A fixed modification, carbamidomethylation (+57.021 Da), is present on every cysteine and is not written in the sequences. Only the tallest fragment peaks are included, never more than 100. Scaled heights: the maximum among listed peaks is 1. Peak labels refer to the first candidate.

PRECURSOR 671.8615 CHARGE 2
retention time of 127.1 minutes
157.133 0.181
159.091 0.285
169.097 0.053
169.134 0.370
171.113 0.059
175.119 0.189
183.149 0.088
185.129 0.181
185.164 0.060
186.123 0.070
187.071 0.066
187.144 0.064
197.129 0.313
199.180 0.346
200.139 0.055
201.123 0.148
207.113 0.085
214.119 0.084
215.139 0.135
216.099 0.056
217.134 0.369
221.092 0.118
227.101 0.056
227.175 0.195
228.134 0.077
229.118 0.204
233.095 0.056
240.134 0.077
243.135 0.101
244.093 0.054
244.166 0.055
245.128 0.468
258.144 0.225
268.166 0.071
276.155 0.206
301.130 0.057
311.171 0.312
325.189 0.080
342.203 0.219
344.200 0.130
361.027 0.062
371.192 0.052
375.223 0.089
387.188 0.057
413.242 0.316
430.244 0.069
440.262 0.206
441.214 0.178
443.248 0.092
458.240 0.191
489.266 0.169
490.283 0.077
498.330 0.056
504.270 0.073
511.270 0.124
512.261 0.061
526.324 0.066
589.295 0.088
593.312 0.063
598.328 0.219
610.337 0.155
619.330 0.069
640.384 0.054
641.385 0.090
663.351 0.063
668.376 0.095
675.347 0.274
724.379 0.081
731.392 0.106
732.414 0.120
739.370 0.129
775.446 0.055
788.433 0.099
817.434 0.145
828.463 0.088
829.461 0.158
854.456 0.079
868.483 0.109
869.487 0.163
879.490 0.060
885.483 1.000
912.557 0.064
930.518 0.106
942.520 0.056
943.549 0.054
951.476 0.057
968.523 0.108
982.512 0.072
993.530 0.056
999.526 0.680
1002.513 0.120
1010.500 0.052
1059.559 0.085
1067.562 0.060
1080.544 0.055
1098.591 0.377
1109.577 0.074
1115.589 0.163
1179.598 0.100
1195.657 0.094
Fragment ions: y2 +EK 276.155; y3 +V 375.223; y4 +N 489.266; y5 +W 675.347; y6 +L 788.433; y7 +P 885.483; y7++ 443.248; y8 +N 999.526; y9 +V 1098.591; y10 +P 1195.657; y10++ 598.328; b2 +FP 245.128; b3 +V 344.200; b4 +N 458.240; b6 +PL 668.376; b7 +W 854.456; b9 +NV 1067.562; y2-H2O 258.144; b4-NH3 441.214; b8-NH3 951.476; a2 217.134; a4 430.244; a6 640.384; parent-NH3++ 663.351; internal PV-CO 169.134; internal VN-CO 186.123; internal PV 197.129; internal VE-CO 201.123; internal VN 214.119; internal VE 229.118; internal WN 301.130; internal PVN 311.171; internal NPL 325.189; internal NPLW 511.270; internal PLWNV 610.337; imm(W) 159.091
Call: FPVNPLWNVEK - 99%
PTMs: none
Monoisotopic mass: 1341.7081 Da
Intensity explained: 54%
From protein: Cyclic di-GMP-binding protein (aq_1400, O67400)
Residues: 35-45
Taxon: Aquifex aeolicus
Neutral mass: 1341.708 Da
Stretches of unproven order: E10-K11

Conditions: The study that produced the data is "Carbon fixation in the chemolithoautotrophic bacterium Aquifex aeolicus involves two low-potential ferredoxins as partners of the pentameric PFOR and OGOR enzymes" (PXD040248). The sample analysed here came from Aquifex aeolicus. Sample conditions: strain: VF5; material: cells; medium: SME mineral medium with thiosulfate under H2/CO2; time: late exponential phase; extract: total protein extract (5% SDS), S-Trap digestion. Proteins were proteolysed with trypsin. Setup: Q Exactive, HCD.